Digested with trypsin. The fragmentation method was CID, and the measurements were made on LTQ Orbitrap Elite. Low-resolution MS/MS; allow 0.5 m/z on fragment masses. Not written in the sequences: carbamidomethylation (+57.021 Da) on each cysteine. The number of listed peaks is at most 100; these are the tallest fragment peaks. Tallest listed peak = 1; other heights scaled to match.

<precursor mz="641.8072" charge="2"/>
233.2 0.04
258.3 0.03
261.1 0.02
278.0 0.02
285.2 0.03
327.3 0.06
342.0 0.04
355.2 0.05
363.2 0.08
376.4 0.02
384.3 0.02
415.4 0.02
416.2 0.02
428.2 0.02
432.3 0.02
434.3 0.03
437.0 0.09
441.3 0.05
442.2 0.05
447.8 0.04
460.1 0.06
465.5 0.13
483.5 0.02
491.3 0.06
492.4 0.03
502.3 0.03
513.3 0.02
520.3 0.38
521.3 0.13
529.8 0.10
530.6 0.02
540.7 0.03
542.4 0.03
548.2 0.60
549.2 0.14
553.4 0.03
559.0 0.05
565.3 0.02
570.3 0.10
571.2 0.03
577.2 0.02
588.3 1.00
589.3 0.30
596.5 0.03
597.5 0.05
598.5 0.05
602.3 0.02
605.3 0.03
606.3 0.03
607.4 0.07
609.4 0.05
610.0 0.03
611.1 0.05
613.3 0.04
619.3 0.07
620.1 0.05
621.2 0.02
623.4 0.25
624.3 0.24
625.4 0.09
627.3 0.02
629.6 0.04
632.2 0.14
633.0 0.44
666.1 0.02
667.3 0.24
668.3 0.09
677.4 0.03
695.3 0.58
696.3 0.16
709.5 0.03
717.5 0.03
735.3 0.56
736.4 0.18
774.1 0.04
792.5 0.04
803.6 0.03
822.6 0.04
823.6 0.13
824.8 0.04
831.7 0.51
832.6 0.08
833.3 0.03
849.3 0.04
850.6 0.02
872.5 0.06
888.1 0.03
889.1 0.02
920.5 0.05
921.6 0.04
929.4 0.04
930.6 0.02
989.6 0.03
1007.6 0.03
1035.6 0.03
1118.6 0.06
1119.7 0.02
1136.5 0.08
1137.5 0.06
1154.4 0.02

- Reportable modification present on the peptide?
  Yes, it carries cyclisation to pyroglutamate on the N-terminus.

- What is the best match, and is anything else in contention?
  [-17.0265]-QIEGHFPGASEK
Assignment confidence: 99%

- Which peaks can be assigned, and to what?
  y3	363.2
y4-H2O	416.2
y4	434.3
y8 2+	437.0
y9 2+	465.5
y5	491.3
y5 13C	492.4
a5	520.3
y10 2+	529.8
b5	548.2
b5 13C	549.2
y6-H2O	570.3
y6	588.3
y6 13C	589.3
precursor-H2O 2+	633.0
b6	695.3
b6 13C	696.3
y7	735.3
y7 13C	736.4
b8	849.3
y8	872.5
b9	920.5
b9 13C	921.6
y9	929.4
y9 13C	930.6
b11	1136.5
b11 13C	1137.5

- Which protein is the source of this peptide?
  adenine deaminase (HNR31_003667, A0A7V9ZA24), residues 206 to 217.